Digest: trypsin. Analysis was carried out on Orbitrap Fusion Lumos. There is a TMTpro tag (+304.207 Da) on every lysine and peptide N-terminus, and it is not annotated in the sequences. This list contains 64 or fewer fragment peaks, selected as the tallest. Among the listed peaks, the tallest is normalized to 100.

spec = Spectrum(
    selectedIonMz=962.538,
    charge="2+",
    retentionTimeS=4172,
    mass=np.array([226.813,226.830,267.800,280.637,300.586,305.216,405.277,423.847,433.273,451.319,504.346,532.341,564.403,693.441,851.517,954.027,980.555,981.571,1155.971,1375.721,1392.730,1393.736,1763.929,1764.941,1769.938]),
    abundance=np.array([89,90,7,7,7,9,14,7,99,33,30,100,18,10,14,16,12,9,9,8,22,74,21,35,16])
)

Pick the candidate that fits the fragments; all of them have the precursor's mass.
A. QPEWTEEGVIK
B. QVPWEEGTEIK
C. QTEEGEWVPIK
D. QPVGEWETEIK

(B)

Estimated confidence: 0.99
Annotation:
305.216 tag ion
405.277 a(1)
433.273 b(1)
451.319 y(1)
504.346 a(2)
532.341 b(2)
564.403 y(2)
693.441 y(3)
851.517 y(5)
954.027 prec-NH3++
980.555 y(6)
1392.730 y(9)